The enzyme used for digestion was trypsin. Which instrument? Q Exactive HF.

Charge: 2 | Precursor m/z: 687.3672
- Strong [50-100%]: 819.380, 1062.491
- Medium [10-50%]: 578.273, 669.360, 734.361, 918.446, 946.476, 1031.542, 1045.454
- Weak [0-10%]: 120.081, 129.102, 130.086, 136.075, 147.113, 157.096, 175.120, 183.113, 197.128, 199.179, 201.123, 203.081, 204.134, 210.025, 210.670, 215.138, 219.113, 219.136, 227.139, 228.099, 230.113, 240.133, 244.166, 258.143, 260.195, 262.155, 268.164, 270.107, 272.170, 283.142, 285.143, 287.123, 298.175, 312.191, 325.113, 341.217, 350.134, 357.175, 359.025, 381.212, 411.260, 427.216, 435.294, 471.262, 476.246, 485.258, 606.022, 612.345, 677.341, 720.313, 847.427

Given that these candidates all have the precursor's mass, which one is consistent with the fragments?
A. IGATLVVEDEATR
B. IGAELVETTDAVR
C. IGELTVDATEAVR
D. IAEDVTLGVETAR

IGATLVVEDEATR, labeled A.

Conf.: near certain, 99%
Fragment matches: y1 = 175.120; y4 = 476.246; y6 = 720.313; y7 = 819.380; y8 = 918.446; y9 = 1031.542; int GAT = 230.113